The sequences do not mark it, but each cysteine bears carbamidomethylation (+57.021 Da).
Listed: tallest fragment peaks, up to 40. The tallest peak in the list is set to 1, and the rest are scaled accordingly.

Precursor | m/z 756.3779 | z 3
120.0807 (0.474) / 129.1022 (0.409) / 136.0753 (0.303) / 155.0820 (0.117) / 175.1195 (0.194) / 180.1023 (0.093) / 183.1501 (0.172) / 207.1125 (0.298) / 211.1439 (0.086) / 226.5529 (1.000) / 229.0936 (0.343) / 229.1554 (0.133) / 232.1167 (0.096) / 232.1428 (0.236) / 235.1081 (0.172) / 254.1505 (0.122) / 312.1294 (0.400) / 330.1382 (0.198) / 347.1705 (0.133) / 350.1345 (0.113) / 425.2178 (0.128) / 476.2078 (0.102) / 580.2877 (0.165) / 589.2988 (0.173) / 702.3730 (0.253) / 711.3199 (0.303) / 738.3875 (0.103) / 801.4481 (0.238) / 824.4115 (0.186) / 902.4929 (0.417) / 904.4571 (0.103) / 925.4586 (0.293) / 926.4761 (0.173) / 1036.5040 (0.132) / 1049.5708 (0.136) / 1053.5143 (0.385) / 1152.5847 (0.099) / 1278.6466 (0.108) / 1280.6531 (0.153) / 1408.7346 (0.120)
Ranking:
#1 NNTLPGVYGAGAVQTLMNQYR [0.99]
Modifications: none; Chemical formula: C98H155N29O31S; Calculated mass: 2266.1165 Da; Backbone bonds with an ion: 10 of 20; Neutral mass: 2266.112 Da
Marked peaks: 312.13 b3-H2O; 1053.51 y8; 229.09 b2; 711.32 y5; 136.08 Y immonium; 925.46 y7; 330.14 b3; 175.12 y1; 824.41 y6; 580.29 y4; 1280.65 y11; 1036.50 y8-NH3; 425.22 b4-H2O; 254.15 internal PGV; 904.46 y17-NH3++; 1152.58 y9

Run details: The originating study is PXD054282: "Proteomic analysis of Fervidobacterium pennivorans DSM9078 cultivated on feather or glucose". Derived from Fervidobacterium pennivorans DSM 9078. The sample: strain: DSM 9078; genome: CP003260. Proteolysis was carried out with trypsin. The experiment used Orbitrap Exploris 480 as its mass spectrometer.